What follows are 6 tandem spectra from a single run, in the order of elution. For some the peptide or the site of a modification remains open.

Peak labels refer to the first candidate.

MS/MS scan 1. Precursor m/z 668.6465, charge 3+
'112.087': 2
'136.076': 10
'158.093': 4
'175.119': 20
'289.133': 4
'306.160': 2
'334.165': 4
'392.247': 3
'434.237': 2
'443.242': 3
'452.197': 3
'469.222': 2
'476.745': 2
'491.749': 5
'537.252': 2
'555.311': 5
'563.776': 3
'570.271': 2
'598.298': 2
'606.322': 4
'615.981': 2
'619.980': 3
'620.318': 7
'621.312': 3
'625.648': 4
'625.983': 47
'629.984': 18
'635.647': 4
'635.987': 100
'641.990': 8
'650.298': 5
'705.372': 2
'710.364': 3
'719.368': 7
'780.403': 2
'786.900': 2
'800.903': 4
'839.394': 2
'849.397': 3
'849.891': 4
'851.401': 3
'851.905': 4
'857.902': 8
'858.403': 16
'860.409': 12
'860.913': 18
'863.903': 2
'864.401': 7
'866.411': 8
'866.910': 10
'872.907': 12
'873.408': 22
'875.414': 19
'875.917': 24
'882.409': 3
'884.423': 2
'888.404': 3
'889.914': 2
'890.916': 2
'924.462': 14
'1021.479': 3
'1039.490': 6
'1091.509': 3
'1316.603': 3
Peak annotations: y1 (175.119); y2 (306.160); y3 (469.222); y4 (570.271); y5++ (334.165); y6 (780.403); y8 (924.462); y9 (1039.490); y10++ (598.298); b1 (392.247); b2 (555.311); b12++ (849.891); y1-NH3 (158.093); y2-NH3 (289.133); y3-NH3 (452.197); y5-NH3 (650.298); y9-H2O (1021.479); b5-H3PO4++ (434.237); b6-H3PO4++ (491.749); b8-H3PO4++ (563.776); b9-H3PO4++ (620.318); b11-H3PO4++ (719.368); b12-H3PO4++ (800.903); precursor-H3PO4+++ (635.987); imm(R-NH3) (112.087); imm(Y) (136.076)
Proposed sequence: [TMTpro]-SYS[Phospho]SRN[Deamidated]GSIPTYMR (confidence 90%)
Elemental formula: C76[13C]7H132N21[15N]2O30PS | Precursor mass error: +1.6 ppm | Intensity explained: 44% | Bond coverage: 11 of 13

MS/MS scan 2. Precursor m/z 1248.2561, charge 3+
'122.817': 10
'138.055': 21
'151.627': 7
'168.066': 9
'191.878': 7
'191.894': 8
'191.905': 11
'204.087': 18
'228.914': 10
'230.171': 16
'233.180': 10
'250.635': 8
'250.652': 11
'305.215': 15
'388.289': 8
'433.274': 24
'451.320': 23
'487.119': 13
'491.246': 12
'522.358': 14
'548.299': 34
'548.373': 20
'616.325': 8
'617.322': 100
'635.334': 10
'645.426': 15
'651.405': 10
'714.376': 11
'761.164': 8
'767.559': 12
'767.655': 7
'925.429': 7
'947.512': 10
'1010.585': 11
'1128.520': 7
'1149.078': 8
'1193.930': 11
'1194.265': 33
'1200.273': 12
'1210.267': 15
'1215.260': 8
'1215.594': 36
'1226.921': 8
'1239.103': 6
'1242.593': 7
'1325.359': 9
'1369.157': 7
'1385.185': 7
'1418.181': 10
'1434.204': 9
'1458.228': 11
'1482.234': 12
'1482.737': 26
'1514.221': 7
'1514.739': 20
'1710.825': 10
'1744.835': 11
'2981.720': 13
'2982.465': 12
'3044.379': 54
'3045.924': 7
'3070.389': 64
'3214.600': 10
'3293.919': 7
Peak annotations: y1 (451.320); y2 (522.358); y3 (651.405); y6 (1010.585); y24++ (1514.221); b1 (433.274); b2 (548.299); y24-CH4SO++ (1482.234); b3-H3PO4 (617.322); b4-H3PO4 (714.376); precursor-H3PO4+++ (1215.260); whole tag (305.215); precursor-H3PO4+++ iso1 (1215.594); y24-CH4SO++ iso1 (1482.737)
Proposed sequence: [TMTpro]-QDS[Phospho]PPPPYDTYPRPPSM[Oxidation]SC[Carbamidomethyl]ASPYVEAK[TMTpro] as its M+1 isotope (confidence 50%); alternatively [TMTpro]-QDSPPPPYDTYPRPPSM[Oxidation]SC[Carbamidomethyl]AS[Phospho]PYVEAK[TMTpro] as its M+1 isotope (confidence 15%); alternatively [TMTpro]-QDSPPPPY[Phospho]DTYPRPPSM[Oxidation]SC[Carbamidomethyl]ASPYVEAK[TMTpro] as its M+1 isotope (confidence 10%); alternatively [TMTpro]-QDSPPPPYDT[Phospho]YPRPPSM[Oxidation]SC[Carbamidomethyl]ASPYVEAK[TMTpro] as its M+1 isotope (confidence 5%)

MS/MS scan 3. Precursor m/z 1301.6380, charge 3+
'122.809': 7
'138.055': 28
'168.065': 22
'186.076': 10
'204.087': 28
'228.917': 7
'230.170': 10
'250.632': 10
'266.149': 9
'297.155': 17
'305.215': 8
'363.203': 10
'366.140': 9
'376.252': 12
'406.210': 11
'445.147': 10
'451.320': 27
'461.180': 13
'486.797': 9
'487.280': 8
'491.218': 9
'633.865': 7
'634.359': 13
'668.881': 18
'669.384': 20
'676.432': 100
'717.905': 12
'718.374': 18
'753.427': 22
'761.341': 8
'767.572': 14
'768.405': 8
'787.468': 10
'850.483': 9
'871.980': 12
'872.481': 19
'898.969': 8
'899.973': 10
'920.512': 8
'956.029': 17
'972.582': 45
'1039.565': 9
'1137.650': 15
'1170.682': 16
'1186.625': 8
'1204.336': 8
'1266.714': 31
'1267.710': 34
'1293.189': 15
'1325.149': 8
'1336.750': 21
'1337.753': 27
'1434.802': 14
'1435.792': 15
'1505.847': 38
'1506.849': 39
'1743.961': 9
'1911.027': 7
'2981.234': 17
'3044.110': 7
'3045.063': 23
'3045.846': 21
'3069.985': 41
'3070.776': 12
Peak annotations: y1 (451.320); y3 (676.432); y6 (972.582); y6++ (486.797); y8 (1170.682); b1 (376.252); b6 (1266.714); b6++ (633.865); b8 (1434.802); b8++ (717.905); b9 (1505.847); b9++ (753.427); y4-NH3 (787.468); y10-H3PO4 (1336.750); y10-H3PO4++ (668.881); y14-H3PO4++ (898.969); b12-H3PO4++ (871.980); b13-H3PO4++ (920.512); b14-H3PO4++ (956.029); int PAP (266.149); int PAQ (297.155); int PS[Phospho]PV (461.180); whole tag (305.215); y10-H3PO4++ iso1 (669.384); b12-H3PO4++ iso1 (872.481); b6 iso1 (1267.710); y10-H3PO4 iso1 (1337.753); b9 iso1 (1506.849)
Proposed sequence: [TMTpro]-AAEEK[TMTpro]EPAAPAS[Phospho]PAPS[Phospho]PVPS[Phospho]PTPAQPQK[TMTpro] (confidence 85%)
Elemental formula: C145[13C]21H270N35[15N]6O59P3 | Precursor mass error: -5.3 ppm | Intensity explained: 56% | Bond coverage: 8 of 27

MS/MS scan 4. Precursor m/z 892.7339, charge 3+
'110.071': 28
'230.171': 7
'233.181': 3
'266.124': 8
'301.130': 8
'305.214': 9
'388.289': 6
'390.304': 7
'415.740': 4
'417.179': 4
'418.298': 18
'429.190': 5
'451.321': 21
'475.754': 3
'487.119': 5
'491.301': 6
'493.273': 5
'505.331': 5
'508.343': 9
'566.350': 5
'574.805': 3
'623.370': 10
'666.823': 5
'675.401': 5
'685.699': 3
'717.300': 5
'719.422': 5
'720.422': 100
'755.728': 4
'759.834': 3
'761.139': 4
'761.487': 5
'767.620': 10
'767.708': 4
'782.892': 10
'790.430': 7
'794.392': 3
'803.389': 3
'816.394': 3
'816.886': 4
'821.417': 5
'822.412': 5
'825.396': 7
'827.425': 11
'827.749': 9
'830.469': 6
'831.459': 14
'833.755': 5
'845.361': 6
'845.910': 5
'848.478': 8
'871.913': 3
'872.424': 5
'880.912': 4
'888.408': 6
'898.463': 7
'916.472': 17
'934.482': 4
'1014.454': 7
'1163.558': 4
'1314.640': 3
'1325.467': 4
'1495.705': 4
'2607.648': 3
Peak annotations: y1 (451.321); y2 (566.350); y3 (623.370); y4 (720.422); y5 (848.478); y6++ (493.273); y7++ (574.805); y11++ (782.892); b1 (418.298); b2 (505.331); b5 (888.408); y5-H2O (830.469); y5-NH3 (831.459); y5-H2O++ (415.740); y13-H3PO4++ (845.910); b4-H3PO4 (675.401); b5-H3PO4 (790.430); b7-H3PO4 (1014.454); a1 (390.304); int HQ (266.124); int YH (301.130); int PGFD (417.179); int YHQ (429.190); int PGFDYH (717.300); imm(H) (110.071); whole tag (305.214)
Proposed sequence: [TMTpro]-ISTS[Phospho]N[Deamidated]GS[Phospho]PGFDYHQPGDK[TMTpro] (confidence 90%)
Elemental formula: C98[13C]14H170N24[15N]4O43P2 | Precursor mass error: -0.2 ppm | Intensity explained: 61% | Bond coverage: 11 of 17

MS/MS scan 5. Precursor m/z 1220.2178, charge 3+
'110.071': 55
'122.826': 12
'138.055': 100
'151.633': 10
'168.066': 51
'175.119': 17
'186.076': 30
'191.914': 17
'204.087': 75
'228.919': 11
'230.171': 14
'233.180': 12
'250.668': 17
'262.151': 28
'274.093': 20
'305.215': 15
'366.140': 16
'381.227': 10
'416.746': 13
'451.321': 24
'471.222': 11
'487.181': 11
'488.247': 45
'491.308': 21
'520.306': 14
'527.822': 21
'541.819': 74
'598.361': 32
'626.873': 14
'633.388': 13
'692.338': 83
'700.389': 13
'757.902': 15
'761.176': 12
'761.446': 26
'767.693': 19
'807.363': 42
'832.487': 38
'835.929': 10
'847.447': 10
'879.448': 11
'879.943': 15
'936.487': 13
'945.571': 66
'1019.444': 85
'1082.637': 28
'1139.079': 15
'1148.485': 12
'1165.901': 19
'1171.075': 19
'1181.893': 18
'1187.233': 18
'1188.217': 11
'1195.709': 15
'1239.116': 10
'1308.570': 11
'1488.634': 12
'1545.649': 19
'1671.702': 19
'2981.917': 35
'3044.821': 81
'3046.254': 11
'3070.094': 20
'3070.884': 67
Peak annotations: y1 (175.119); y2 (262.151); y4 (488.247); y6 (692.338); y7 (807.363); y9 (1019.444); y10 (1148.485); y14 (1488.634); y15 (1545.649); b2 (520.306); b3 (633.388); b4 (761.446); b5 (832.487); b6 (945.571); b7 (1082.637); b7++ (541.819); b8 (1195.709); b8++ (598.361); b9++ (626.873); b10++ (700.389); b11++ (757.902); y4-NH3 (471.222); y17-H2O (1671.702); b13-H3PO4++ (835.929); b14-H3PO4++ (879.448); b21-H3PO4++ (1171.075); precursor-H3PO4+++ (1187.233); imm(H) (110.071); whole tag (305.215); b14-H3PO4++ iso1 (879.943)
Proposed sequence: [TMTpro]-SQLQALHIGM[Oxidation]DSS[Phospho]SIGSGPGDAEPDDGFPESR as its M+1 isotope (confidence 50%); alternatively [TMTpro]-SQLQALHIGM[Oxidation]DS[Phospho]SSIGSGPGDAEPDDGFPESR as its M+1 isotope (confidence 40%); alternatively [TMTpro]-SQLQALHIGM[Oxidation]DSSS[Phospho]IGSGPGDAEPDDGFPESR as its M+1 isotope (confidence 5%)

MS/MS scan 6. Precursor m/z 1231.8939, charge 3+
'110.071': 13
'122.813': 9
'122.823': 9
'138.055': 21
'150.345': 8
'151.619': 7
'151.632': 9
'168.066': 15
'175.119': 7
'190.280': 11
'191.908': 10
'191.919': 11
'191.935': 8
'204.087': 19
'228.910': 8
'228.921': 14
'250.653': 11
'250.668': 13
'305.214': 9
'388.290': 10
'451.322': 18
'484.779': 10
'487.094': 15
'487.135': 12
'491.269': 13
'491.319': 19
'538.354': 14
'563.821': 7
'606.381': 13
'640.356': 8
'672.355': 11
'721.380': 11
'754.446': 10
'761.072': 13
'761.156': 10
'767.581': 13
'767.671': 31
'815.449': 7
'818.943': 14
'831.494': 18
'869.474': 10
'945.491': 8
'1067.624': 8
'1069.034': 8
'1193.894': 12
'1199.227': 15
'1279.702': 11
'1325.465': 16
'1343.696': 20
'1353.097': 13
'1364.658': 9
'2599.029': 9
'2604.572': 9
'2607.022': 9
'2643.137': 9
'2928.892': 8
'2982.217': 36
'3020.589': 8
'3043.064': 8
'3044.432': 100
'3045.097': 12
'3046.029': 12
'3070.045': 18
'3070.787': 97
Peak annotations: y1 (451.322); y2 (538.354); b3 (606.381); b5 (831.494); b6++ (484.779); b7 (1067.624); b9 (1343.696); b9++ (672.355); b12++ (818.943); y4-H3PO4 (754.446); y5-H3PO4 (869.474); b9-CH4SO (1279.702); b16-NH3++ (945.491); imm(H) (110.071); whole tag (305.214)
Proposed sequence: [TMTpro]-TSLPQHVM[Oxidation]EPPVGAAAAGTS[Phospho]GSS[Phospho]LDS[Phospho]FSK[TMTpro] (confidence 20%); alternatively [TMTpro]-TSLPQHVM[Oxidation]EPPVGAAAAGTS[Phospho]GS[Phospho]SLDS[Phospho]FSK[TMTpro] (confidence 15%); alternatively [TMTpro]-TSLPQHVM[Oxidation]EPPVGAAAAGTSGS[Phospho]S[Phospho]LDS[Phospho]FSK[TMTpro] (confidence 15%); alternatively [TMTpro]-TSLPQHVM[Oxidation]EPPVGAAAAGT[Phospho]S[Phospho]GSSLDS[Phospho]FSK[TMTpro] (confidence 10%)

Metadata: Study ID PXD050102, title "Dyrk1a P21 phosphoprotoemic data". Sample species: Mus musculus. Whole brains snap-frozen, trypsin-digested, fractionated by solid-phase extraction; phosphopeptides enriched by site-specific antibody immunoaffinity (protein A beads); LC-MS/MS on Orbitrap Fusion. Sample conditions: material: whole brain; time: postnatal day 21; extract: phosphopeptide immunoaffinity enrichment. Protein digestion was performed with trypsin. Fragmentation: HCD; instrument: Orbitrap Fusion.